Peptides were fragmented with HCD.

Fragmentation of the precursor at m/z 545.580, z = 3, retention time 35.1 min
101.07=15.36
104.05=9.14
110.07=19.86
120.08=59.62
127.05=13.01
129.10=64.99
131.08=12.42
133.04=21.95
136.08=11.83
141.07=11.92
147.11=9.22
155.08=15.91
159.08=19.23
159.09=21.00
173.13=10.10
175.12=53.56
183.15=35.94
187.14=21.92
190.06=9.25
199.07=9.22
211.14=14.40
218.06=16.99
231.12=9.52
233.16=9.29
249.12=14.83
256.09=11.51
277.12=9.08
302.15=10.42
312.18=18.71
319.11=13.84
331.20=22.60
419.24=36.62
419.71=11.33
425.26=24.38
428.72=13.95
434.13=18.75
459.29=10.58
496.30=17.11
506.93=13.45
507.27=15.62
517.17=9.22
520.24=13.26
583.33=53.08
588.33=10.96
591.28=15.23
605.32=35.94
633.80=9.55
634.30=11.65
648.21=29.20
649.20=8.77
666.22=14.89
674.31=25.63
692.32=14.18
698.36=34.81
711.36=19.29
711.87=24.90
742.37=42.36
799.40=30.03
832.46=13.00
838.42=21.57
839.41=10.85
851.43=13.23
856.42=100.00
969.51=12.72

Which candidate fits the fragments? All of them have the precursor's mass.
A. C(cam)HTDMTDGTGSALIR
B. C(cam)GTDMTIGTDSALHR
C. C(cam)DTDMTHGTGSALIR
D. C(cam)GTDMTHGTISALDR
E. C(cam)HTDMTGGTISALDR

C(cam)GTDMTIGTDSALHR, labeled B. Compare the matched b and y ions: 1 for A, 14 for B, 1 for C, 7 for D and 2 for E.

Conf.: confident, 99%
Peak labels:
ion	m/z
imm(M)	104.05
imm(H)	110.07
internal GT-28	131.08
a1	133.04
internal GT-18	141.07
internal GT	159.08
y1	175.12
a2	190.06
b2	218.06
y2	312.18
b3	319.11
y8-18^2	419.71
y3	425.26
y8^2	428.72
b4	434.13
y4	496.30
y5	583.33
b6-18	648.21
b6	666.22
y6	698.36
y7	799.40
y8-18	838.42
y8-17	839.41
y8	856.42
y9	969.51